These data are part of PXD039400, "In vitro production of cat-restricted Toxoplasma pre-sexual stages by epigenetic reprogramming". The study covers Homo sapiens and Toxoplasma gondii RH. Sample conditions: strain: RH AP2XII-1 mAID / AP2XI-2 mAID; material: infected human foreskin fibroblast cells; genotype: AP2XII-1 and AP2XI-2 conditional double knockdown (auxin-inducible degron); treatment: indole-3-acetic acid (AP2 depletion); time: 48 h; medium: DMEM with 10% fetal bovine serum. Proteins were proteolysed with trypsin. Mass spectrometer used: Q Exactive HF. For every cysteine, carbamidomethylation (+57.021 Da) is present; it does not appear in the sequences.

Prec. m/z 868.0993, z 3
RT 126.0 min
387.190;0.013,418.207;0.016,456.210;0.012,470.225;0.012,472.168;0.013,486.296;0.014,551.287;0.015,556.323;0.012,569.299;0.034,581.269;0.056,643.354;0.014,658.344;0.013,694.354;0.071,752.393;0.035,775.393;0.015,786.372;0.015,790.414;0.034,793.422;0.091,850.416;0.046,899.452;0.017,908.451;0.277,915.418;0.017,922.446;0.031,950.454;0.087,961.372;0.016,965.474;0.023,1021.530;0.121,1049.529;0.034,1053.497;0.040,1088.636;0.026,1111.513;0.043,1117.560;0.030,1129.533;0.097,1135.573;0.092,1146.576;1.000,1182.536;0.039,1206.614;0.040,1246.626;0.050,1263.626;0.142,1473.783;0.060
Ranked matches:
1) ETSGDAGQKPSAPLGANIDVIYGGER | 0.90
Mods: none
Matched intensity: 43%
Cleavages seen: 10 of 25
Observed mass: 2601.276 Da
Order taken from the database: E1-A12, P13-L14, G23-R26
Ion assignments:
- y4, 418.207
- b5-H2O, 472.168
- y5, 581.269
- y6, 694.354
- y7, 793.422
- y8, 908.451
- y9, 1021.530
- b12-H2O, 1111.513
- y10-H2O, 1117.560
- b12, 1129.533
- y10, 1135.573
- y11, 1206.614
- y12-NH3, 1246.626
- y12, 1263.626
- y14, 1473.783
Probably mixed in: LGTDTVPVCFSPANVR [z=2] - b4 387.190, y5 556.323, y6 643.354, y8 950.454, y9 1049.529, y10 1146.576